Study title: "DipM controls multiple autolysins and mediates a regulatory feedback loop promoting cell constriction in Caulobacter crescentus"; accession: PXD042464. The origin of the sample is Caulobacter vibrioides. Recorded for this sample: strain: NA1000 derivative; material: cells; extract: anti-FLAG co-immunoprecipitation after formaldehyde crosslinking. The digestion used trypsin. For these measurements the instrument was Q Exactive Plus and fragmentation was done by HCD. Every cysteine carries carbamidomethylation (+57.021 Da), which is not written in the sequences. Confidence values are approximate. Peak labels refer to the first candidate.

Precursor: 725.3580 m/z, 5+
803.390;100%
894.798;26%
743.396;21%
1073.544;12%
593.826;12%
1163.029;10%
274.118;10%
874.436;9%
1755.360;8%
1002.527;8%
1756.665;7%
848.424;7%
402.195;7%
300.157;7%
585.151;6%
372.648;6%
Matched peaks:
803.390,y(7)
743.396,y(14)(2+)
1073.544,y(10)
593.826,y(11)(2+)
874.436,b(24)(3+)
1002.527,y(9)
402.195,y(7)(2+)
300.157,internal LDA
Peptide matches:
1. MTDWDSLDAGKYRDEAAVIADLLAAKPLSSEDR | 60%
2. another sequence or form | 40%